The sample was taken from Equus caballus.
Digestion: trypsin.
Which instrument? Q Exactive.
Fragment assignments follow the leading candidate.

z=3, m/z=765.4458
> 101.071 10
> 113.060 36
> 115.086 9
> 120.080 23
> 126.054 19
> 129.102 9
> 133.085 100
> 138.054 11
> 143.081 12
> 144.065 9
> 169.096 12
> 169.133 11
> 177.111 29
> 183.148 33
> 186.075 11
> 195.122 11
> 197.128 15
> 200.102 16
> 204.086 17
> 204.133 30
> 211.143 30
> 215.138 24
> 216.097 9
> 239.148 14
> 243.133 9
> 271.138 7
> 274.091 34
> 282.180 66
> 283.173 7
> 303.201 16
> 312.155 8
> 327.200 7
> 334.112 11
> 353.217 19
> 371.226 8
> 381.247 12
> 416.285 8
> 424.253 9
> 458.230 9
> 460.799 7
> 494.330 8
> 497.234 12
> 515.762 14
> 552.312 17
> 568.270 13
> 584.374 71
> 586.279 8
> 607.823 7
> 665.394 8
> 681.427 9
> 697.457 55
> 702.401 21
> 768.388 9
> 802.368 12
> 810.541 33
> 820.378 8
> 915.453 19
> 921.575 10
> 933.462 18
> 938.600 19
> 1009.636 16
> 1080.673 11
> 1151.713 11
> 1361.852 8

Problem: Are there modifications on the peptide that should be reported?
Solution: Negative.

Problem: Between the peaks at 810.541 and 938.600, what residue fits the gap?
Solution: With a residue mass of 128.059, glutamine (Q) matches the gap of 128.059.

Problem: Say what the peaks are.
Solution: imm. Q = 101.071, imm. F = 120.080, y1-H2O = 129.102, y2 = 204.133, a2 = 215.138, b2 = 243.133, internal AAQ = 271.138, internal PIA = 282.180, y3 = 303.201, b3-H2O = 312.155, internal IAAA = 327.200, internal PIAA = 353.217, internal PALV = 381.247, y4 = 416.285, internal PIAAA = 424.253, b5-H2O = 497.234, internal PIAAAQ = 552.312, b6-H2O = 568.270, y6 = 584.374, b6 = 586.279, y14++ = 681.427, y7 = 697.457, b8-H2O = 802.368, y8 = 810.541, b8 = 820.378, b9-H2O = 915.453, y9-NH3 = 921.575, b9 = 933.462, y9 = 938.600, y10 = 1009.636, y11 = 1080.673, y12 = 1151.713, y14 = 1361.852

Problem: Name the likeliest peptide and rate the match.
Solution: EISQGAFSIPIAAAQILPALVGK (prob. 99%)

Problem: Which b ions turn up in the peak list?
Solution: b2, b6, b8 and b9.

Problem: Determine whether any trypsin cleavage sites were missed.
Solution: The peptide contains none.

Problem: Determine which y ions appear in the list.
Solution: y2, y3, y4, y6, y7, y8, y9, y10, y11, y12 and y14.

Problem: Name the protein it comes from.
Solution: Transcobalamin 1 (TCN1, A0A9L0T6I6), residues 279 to 301.